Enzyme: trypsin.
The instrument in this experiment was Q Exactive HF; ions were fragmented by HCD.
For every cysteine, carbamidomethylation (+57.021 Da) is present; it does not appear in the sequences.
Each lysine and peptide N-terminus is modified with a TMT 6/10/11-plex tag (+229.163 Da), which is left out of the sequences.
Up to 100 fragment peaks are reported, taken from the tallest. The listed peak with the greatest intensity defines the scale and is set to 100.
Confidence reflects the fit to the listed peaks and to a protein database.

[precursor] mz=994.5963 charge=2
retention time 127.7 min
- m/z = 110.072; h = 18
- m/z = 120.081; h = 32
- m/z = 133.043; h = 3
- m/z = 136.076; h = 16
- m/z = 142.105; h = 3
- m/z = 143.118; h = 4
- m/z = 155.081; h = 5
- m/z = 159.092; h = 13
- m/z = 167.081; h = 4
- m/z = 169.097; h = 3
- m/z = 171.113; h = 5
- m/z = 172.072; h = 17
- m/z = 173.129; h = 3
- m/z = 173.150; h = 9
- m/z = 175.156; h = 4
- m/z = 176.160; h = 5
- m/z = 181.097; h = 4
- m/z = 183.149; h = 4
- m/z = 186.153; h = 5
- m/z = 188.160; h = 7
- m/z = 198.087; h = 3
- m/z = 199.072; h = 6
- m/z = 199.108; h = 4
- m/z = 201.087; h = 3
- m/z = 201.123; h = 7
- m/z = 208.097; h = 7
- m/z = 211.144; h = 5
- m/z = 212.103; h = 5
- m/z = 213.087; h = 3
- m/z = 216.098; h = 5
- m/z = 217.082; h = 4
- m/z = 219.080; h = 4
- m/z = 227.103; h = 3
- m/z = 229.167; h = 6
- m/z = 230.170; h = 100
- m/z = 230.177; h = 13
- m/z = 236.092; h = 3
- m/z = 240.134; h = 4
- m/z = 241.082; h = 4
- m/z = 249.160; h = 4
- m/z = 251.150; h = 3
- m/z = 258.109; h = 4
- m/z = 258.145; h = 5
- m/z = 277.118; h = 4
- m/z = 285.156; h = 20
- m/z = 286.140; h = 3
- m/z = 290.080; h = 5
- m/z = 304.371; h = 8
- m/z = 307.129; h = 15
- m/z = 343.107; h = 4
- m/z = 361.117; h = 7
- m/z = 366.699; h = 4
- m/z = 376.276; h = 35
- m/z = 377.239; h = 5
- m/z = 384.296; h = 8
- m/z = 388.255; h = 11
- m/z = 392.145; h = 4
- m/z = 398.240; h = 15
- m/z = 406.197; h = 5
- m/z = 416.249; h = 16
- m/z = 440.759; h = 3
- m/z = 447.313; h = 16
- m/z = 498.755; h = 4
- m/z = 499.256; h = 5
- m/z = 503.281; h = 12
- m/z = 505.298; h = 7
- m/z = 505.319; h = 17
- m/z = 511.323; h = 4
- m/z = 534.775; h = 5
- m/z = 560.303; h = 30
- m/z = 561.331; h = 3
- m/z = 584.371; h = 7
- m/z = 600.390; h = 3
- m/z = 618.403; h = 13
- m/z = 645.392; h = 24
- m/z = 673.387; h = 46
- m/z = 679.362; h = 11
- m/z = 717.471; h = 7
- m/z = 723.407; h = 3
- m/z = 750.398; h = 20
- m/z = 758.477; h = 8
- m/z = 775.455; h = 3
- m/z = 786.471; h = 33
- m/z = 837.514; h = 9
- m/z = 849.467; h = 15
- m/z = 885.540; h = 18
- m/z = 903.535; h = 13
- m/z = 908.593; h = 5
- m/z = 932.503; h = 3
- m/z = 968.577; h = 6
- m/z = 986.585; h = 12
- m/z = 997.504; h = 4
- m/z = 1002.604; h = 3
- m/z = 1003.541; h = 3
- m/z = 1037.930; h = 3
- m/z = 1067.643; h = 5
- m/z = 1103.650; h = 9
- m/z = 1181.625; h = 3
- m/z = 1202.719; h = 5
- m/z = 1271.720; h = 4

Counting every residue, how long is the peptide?
14 residues in total.

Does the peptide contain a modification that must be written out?
No modifications to list.

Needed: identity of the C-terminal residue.
K = lysine.

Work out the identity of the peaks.
159.092  imm W
230.170  tag ion
240.134  SGL-H2O internal
258.145  SGL internal
286.140  VGE internal
376.276  y1
388.255  a1
416.249  b1
503.281  b2
505.319  y2
560.303  b3
600.390  y3-H2O
618.403  y3
645.392  a4
673.387  b4
717.471  y4
758.477  a5
786.471  b5
885.540  b6
903.535  y6
968.577  b7-H2O
986.585  b7
1002.604  y7
1067.643  b8-H2O
1103.650  y8
1202.719  y9
1271.720  b10

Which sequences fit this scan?
WSGLLVTVGEVLEK 0.99

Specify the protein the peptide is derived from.
Protein PRRC1 (PRRC1, Q96M27), residues 389 to 402.

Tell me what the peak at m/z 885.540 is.
That's b6 at m/z 885.540, in other words the first 6 residues (WSGLLV), charge 1+.